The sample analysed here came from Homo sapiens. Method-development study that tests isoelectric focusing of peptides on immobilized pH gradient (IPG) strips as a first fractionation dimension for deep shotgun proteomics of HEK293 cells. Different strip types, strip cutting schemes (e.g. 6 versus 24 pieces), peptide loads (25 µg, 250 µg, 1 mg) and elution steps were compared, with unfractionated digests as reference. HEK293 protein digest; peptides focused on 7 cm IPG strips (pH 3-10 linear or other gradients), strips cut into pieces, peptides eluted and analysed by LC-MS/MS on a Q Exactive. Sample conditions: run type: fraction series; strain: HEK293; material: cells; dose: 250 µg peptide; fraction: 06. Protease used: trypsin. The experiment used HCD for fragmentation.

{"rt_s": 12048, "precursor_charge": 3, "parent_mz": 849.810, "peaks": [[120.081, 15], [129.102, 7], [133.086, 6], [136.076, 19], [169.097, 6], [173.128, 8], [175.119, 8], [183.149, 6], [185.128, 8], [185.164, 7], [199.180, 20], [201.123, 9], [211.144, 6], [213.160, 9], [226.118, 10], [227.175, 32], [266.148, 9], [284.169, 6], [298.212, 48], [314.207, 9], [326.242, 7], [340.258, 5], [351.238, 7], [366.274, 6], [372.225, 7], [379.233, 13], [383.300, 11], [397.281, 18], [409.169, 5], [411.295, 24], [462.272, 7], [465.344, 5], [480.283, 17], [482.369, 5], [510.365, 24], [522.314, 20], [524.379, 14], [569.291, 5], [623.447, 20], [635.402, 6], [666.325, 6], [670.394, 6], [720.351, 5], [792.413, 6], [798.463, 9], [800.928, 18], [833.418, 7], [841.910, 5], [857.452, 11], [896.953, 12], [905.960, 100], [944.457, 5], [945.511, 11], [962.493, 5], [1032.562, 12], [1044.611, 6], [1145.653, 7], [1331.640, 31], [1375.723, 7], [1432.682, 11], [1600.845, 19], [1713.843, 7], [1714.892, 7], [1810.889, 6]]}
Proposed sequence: LLALLVIPPAITPGTDQLGMFTHK via the M+1 peak (highly likely, 90%)
Molecular formula: C119H196N28O31S | Calculated monoisotopic mass: 2545.4342 Da | Bonds covered: 12 of 23 | Source protein: Chitinase domain-containing protein 1 (CHID1, Q9BWS9) | Location: 221-244 | Neutral mass: 2546.408 Da (M+1 peak) | Order not fixed by the main ion series: P9-I11, P13-Q17, G19-T22, H23-K24
Annotated peaks:
| m/z | ion |
|---|---|
| 905.960 | y17^2 |
| 298.212 | b3 |
| 227.175 | b2 |
| 1331.640 | y12 |
| 411.295 | b4 |
| 623.447 | b6 |
| 199.180 | a2 |
| 397.281 | int. ALLV |
| 480.283 | int. PPAIT |
| 120.081 | Imm-F |
| 524.379 | b5 |
| 379.233 | int. IPPA |
| 896.953 | y17-18^2 |
| 383.300 | a4 |
| 1432.682 | y13 |
| 266.148 | int. PPA |
| 213.160 | int. LV |
| 185.128 | int. LA |
| 129.102 | y1-18 |
| 326.242 | int. LLV |
| 1713.843 | y16 |
| 833.418 | y7 |
| 185.164 | int. LV-28 |
| 169.097 | int. PA |
| 183.149 | int. IP-28 |
| 666.325 | y12^2 |
| 211.144 | int. IP |
| 284.169 | y2 |
| 1810.889 | y17 |
| 944.457 | y8-17 |
| 720.351 | y6 |
| 962.493 | y18^2 |